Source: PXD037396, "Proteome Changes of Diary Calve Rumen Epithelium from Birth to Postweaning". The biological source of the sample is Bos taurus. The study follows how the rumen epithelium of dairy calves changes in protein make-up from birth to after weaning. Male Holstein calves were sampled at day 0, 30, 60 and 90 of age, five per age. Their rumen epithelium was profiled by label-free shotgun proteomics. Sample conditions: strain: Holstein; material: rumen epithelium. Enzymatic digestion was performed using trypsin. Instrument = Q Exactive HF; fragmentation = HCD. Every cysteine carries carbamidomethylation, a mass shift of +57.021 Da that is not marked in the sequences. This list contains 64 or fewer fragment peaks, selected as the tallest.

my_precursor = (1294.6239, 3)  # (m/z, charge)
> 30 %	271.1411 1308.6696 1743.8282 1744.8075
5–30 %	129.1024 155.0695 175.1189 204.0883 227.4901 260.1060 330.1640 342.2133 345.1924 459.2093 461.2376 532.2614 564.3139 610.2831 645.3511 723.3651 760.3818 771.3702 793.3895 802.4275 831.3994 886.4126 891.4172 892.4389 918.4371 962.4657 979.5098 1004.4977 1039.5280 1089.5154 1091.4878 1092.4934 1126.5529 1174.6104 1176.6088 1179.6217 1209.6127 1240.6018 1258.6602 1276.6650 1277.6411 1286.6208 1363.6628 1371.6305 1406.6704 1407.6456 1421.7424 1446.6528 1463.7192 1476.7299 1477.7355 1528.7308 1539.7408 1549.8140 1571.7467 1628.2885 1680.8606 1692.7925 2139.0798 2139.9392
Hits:
#1 VGNVQELSELSEQ(deam)VLETLHDAM(ox)HETLCPGVTDVSK - very low
Observed mass: 3880.850 Da
Fragment assignments: 129.1024 a2, 271.1411 b3, 532.2614 y5-NH3, 610.2831 b6-NH3, 723.3651 b7-NH3, 802.4275 y8, 962.4657 y9, 1176.6088 y11, 1363.6628 y24^2, 1463.7192 y26^2, 1539.7408 y28-CH4SO^2, 1571.7467 y28^2, 1628.2885 y29^2, 1692.7925 y30^2